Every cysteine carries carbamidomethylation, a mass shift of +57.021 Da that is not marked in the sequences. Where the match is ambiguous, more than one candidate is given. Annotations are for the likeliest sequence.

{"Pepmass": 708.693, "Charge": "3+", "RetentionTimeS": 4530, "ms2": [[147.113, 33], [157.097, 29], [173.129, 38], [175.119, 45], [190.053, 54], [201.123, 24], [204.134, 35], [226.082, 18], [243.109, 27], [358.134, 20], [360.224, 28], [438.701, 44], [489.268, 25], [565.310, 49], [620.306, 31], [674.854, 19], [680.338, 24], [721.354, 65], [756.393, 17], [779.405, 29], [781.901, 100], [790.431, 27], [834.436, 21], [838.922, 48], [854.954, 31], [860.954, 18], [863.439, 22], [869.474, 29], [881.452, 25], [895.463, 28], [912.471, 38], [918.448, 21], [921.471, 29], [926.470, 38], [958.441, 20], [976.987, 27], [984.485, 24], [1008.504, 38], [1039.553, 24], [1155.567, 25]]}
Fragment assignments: y1 +K (147.113), y2 +G (204.134), y4 +GV (360.224), y5 +E (489.268), y6 +M (620.306), y7 +T (721.354), y8 +L (834.436), y9 +S (921.471), y10 +S (1008.504), y11 +F (1155.567), y14++ +LDK (756.393), y16++ +DV (863.439), y18++ +NQ (984.485), b2 +GV (157.097), int NQD (358.134)
Shortlist:
1. GVNQDVLDKFSSLTMEGVGK	very high
Modifications: none
Calculated monoisotopic mass: 2123.0569 Da
Source protein: Similar to Chalcone Isomerase (CHI, D7G2G9)
Protein's organism: Ectocarpus siliculosus
Order not fixed by the main ion series: G1-V2, N3-Q4, D5-V6, L7-K9, G17-V18

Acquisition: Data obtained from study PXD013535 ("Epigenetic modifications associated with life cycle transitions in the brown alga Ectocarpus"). The sample was prepared from Ectocarpus siliculosus. Enzymatic digestion was performed using trypsin. The measurements used Q Exactive HF-X as the mass spectrometer and HCD for fragmentation.